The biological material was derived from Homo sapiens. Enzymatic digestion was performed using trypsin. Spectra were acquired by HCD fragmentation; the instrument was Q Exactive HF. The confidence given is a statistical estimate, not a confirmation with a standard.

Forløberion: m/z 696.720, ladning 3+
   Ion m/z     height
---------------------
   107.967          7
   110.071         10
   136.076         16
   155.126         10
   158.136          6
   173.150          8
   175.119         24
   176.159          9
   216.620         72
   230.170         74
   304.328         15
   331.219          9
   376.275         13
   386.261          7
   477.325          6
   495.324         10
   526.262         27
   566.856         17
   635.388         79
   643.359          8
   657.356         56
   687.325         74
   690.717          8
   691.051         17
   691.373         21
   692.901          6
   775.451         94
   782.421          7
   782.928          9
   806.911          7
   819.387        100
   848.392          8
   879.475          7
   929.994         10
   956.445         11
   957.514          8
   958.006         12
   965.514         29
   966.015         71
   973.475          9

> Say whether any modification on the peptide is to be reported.
Yes - a TMT 6/10/11-plex tag on the N-terminus, carbamidomethylation on C2, a TMT 6/10/11-plex tag on K7 and a TMT 6/10/11-plex tag on K12.

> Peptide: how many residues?
Peptide length = 12 residues.

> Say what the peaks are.
376.275 y1
477.325 y2
775.451 y5
566.856 y6^2
635.388 y7^2
692.901 y8^2
879.475 y11^2
331.219 b1
819.387 b5
956.445 b6
657.356 b7^2
690.717 p-H2O^3
691.051 p-NH3^3
495.324 HK(tmt) internal
110.071 Imm-H
230.170 intact tag

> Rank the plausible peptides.
(tmt)-TC(cam)NVDHK(tmt)PSNTK(tmt)
Confidence in the match: 99%

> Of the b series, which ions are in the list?
b1, b5, b6 and b7.

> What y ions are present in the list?
y1, y2, y5, y6, y7, y8 and y11.